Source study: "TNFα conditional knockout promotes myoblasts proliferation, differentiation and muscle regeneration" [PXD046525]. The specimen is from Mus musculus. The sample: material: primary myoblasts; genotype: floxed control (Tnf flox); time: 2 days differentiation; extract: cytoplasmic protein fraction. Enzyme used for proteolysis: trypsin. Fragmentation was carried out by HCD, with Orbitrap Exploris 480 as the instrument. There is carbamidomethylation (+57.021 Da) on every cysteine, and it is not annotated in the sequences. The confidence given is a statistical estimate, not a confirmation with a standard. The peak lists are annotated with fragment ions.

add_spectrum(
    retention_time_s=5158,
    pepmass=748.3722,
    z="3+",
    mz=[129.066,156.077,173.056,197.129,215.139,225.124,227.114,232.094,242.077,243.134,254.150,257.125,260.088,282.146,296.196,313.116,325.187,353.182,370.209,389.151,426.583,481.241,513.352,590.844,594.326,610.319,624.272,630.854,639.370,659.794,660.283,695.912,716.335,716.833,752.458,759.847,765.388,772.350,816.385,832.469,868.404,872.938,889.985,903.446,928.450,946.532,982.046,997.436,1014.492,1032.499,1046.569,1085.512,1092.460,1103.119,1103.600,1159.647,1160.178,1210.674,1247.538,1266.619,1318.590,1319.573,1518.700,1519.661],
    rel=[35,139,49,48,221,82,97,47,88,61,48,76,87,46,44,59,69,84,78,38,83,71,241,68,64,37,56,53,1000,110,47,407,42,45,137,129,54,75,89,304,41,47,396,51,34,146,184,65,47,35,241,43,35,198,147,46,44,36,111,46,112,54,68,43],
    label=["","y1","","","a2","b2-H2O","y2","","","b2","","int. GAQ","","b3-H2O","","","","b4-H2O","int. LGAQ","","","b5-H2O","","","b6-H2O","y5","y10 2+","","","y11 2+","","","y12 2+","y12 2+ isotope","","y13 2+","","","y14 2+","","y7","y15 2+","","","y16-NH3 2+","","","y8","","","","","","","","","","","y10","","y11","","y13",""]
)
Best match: ELGAQLLSLASYEEEHFVAH
Estimated confidence: 0.99
Modifications: none | Error: +1.9 ppm | Share of listed intensity explained: 29% | Backbone bonds with an ion: 12 of 19 | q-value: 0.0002 | Species: Mus musculus | Neutral mass: 2242.095 Da | Stretches of unproven order: E1-L2, G3-Q5, S11-Y12, H16-V18